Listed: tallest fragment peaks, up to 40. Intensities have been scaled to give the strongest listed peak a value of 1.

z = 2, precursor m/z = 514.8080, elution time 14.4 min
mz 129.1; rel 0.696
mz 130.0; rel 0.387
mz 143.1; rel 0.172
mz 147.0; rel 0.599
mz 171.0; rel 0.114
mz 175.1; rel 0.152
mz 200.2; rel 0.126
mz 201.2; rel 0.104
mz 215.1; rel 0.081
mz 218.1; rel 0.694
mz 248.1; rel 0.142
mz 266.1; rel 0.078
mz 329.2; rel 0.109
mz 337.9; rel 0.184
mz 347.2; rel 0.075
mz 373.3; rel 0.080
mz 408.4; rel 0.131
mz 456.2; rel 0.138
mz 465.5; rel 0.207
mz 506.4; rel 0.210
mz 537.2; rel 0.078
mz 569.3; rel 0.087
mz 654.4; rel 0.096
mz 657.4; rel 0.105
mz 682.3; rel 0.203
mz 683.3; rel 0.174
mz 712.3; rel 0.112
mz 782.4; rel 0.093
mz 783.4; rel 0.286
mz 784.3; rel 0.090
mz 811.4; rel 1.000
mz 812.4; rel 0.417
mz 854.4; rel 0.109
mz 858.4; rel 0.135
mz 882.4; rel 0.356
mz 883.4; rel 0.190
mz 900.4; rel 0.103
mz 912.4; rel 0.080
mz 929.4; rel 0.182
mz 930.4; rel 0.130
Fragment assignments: y1 +K 147.0, y2 +A 218.1, y3 +E 347.2, y7 858.4, y8 +A 929.4, y8^2 465.5, b2 +VA 171.0, b4 +ER 456.2, b5 +L 569.3, b6 +L 682.3, b7 +E 811.4, b8 +A 882.4, y1-H2O 129.1, y3-H2O 329.2, y8-NH3 912.4, a2 143.1, a7 783.4, b7 M+1 812.4, b8 M+1 883.4, y8 M+1 930.4
First choice: VAERLLEAK (almost certain)
Mods: none
Monoisotopic mass: 1027.6026 Da
Cleavages seen: 7 of 8
Neutral mass: 1027.601 Da
Stretches of unproven order: E3-R4

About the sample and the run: Enzyme: trypsin. Spectra from Orbitrap Fusion, fragmentation method HCD. Fragment tolerance: 0.5 m/z.